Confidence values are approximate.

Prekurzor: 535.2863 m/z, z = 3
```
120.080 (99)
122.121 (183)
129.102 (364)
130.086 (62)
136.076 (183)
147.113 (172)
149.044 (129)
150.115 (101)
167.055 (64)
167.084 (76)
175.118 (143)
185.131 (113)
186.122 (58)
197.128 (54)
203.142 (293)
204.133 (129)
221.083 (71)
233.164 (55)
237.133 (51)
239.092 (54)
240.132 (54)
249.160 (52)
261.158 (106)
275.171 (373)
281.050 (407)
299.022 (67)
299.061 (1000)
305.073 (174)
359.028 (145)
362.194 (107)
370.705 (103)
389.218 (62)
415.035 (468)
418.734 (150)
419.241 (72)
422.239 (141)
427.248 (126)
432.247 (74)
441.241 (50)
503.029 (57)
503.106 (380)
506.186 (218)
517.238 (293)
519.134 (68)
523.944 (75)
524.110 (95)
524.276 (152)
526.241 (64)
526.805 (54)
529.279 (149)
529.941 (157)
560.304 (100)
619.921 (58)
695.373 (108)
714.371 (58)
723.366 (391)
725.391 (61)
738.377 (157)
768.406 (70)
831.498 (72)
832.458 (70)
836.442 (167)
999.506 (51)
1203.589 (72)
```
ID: KSGKGFYIYQEGVK - 98%
Monoisotopic mass: 1602.8406 Da | Share of listed intensity explained: 26% | Bonds covered: 8 of 13 | Protein: Trifunctional enzyme subunit alpha, mitochondrial (HADHA, P40939) | Residues: 631-644 | Neutral mass: 1602.837 Da
Fragment assignments: 147.113 = y1 +K, 432.247 = y4 +EGV, 560.304 = y5 +Q, 723.366 = y6 +Y, 362.194 = y6^2+, 836.442 = y7 +I, 418.734 = y7^2+, 999.506 = y8 +Y, 1203.589 = y10 +GF, 738.377 = y13^2+ +SGK, 768.406 = b7, 441.241 = b8^2+ +I, 129.102 = y1-H2O, 130.086 = y1-NH3, 529.279 = p-H2O^3+, 120.080 = imm. F, 136.076 = imm. Y

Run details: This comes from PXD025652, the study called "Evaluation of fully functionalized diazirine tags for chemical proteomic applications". The biological material was derived from Homo sapiens. Cleaved with trypsin. Tandem mass spectra were obtained on Orbitrap Fusion Lumos by means of HCD fragmentation.